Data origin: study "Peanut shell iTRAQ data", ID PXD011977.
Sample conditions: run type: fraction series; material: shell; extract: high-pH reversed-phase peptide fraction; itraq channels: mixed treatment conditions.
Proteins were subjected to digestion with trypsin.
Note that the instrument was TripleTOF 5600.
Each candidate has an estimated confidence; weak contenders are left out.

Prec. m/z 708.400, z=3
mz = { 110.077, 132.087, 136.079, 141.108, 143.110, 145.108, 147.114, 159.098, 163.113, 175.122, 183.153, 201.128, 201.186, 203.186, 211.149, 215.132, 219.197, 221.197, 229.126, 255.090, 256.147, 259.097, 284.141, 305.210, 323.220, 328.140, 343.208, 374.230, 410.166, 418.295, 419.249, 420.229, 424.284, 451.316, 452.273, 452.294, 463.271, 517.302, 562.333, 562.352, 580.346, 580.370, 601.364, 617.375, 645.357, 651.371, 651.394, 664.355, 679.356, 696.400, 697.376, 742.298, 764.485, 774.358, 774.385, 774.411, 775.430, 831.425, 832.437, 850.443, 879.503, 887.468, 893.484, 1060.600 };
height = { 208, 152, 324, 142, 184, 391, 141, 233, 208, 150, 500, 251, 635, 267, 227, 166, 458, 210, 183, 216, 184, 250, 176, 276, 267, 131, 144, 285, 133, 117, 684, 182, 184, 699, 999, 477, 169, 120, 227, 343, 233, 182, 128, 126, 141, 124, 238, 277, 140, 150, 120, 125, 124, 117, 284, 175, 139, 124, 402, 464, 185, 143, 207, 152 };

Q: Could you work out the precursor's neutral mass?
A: 2122.178 Da. Working: subtract the proton mass 1.00728 from the m/z, then multiply by 3.

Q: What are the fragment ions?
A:
451.316 → y1 +K[iTRAQ8plex]
580.370 → y2 +E
651.394 → y3 +A
764.485 → y4 +L
879.503 → y5 +D
452.273 → b1 +[iTRAQ8plex]-F
664.355 → b3 +PD
1060.600 → b7
562.352 → y2-H2O
374.230 → y4-NH3++
580.346 → y8-NH3++
832.437 → b5-H2O
424.284 → a1
305.210 → cleaved tag

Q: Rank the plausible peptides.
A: [iTRAQ8plex]-FPDVSPLAIDLAEK[iTRAQ8plex]
Reliability: secure

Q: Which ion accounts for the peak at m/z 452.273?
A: Peak m/z 452.273 -> b1: the first residue (F), charge 1+.

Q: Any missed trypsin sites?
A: Missed cleavages: none.

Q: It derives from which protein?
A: Mitogen-activated protein kinase (MAPK13, A0A445E4F4), residues 287 to 300.

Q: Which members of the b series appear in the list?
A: b1, b3 and b7.